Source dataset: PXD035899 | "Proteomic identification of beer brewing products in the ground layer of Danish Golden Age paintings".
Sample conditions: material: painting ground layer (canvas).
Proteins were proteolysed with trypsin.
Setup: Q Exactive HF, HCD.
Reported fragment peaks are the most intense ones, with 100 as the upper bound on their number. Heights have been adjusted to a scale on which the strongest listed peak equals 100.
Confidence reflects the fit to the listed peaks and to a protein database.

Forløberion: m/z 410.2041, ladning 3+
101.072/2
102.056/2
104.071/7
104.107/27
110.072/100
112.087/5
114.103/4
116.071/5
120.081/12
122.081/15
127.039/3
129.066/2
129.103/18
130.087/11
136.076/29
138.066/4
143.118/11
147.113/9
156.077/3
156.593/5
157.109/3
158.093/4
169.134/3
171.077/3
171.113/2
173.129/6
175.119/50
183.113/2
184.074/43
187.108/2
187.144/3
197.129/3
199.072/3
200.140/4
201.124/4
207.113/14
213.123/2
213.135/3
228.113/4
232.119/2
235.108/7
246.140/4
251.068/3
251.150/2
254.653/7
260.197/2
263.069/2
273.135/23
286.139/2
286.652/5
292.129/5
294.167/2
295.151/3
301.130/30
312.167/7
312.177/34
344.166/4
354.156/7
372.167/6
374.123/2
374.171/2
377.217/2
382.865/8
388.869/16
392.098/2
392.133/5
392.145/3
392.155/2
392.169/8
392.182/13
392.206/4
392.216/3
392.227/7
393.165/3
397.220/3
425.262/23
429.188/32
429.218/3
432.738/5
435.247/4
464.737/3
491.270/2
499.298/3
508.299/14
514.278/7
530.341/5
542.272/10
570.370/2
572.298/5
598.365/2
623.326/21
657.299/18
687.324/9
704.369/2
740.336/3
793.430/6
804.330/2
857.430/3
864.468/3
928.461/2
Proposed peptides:
* HYAGIDM[Oxidation]LHR, 0.99
Chemical formula: C53H81N17O15S
Precursor error: +7.0 ppm
Protein match: Protein ZPS1 (ZPS1, Q12512)
Annotated peaks: 101.072 is internal AG-CO, 110.072 is imm. H, 112.087 is imm. R-NH3, 129.066 is internal AG, 136.076 is imm. Y, 143.118 is internal GI-CO, 156.593 is y2++, 157.109 is y1-H2O, 158.093 is y1-NH3, 171.113 is internal GI, 175.119 is y1, 207.113 is internal YA-CO, 213.135 is y3++, 235.108 is internal YA, 251.150 is internal LH, 254.653 is y4-CH4SO++, 263.069 is internal DM[Oxidation], 273.135 is a2, 286.139 is internal GID, 286.652 is y4++, 292.129 is internal YAG, 294.167 is y2-H2O, 295.151 is y2-NH3, 301.130 is b2, 312.167 is y5-CH4SO++, 312.177 is y2, 344.166 is y5++, 354.156 is b3-H2O, 372.167 is b3, 388.869 is p-CH4SO+++, 397.220 is y7-CH4SO++, 425.262 is y3, 429.188 is b4, 429.218 is y7++, 432.738 is y8-CH4SO++, 464.737 is y8++, 508.299 is y4-CH4SO, 514.278 is a5, 542.272 is b5, 572.298 is y4, 623.326 is y5-CH4SO, 657.299 is b6, 687.324 is y5, 740.336 is b7-CH4SO, 793.430 is y7-CH4SO, 804.330 is b7, 857.430 is y7, 864.468 is y8-CH4SO, 928.461 is y8